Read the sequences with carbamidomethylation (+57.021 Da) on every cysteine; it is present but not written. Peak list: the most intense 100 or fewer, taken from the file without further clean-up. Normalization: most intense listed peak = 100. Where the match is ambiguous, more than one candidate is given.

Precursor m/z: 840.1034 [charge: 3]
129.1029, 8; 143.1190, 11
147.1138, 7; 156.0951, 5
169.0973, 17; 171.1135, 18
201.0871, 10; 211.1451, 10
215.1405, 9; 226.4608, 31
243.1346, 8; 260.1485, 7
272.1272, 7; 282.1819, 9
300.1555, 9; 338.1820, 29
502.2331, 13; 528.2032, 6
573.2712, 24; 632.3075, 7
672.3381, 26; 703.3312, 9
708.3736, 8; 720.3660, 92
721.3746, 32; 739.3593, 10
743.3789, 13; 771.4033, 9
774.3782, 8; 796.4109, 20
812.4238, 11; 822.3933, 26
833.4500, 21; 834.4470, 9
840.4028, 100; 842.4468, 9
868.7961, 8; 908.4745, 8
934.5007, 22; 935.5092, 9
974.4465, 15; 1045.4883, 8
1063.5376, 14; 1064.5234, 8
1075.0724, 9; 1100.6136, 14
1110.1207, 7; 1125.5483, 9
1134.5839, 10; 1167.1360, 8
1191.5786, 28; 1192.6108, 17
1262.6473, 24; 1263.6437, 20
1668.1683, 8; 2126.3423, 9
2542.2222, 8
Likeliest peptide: VAEAMAVVAAETIAGAETLPLGDYR, probability 99%
Modified residues: none; Monoisotopic mass: 2517.2785 Da; Mass error: +3.9 ppm; Cleavages seen: 14 of 24; Observed mass: 2517.288 Da; Specificity: one end was not made by the enzyme; Order not shown by the fragments: V1-A2, A4-M5, A10-I13, A14-G15, P20-D23, Y24-R25
Labelled peaks:
y2+	338.1820
y6+	720.3660
y7+	833.4500
y8+	934.5007
y9+	1063.5376
y10+	1134.5839
y12+	1262.6473
b2+	171.1135
b3+	300.1555
b5+	502.2331
b6+	573.2712
b7+	672.3381
b8+	771.4033
b9+	842.4468
y6-NH3+	703.3312
b12-H2O+	1125.5483
a2+	143.1190
int AE	201.0871
int LP	211.1451
int TI	215.1405
y6+ isotope	721.3746
y7+ isotope	834.4470
y8+ isotope	935.5092
y12+ isotope	1263.6437

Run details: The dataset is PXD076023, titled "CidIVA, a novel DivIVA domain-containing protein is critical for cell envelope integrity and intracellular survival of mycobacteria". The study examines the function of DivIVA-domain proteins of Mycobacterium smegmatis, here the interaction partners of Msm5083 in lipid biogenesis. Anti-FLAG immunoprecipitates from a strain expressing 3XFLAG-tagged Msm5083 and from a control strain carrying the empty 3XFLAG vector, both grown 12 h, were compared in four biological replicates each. Recorded for this sample: organism: Mycobacterium smegmatis; material: cell lysate immunoprecipitate; treatment: anti-FLAG pull-down; time: 12 h growth. Proteins were digested with trypsin. Data were collected with HCD fragmentation on orbitrap.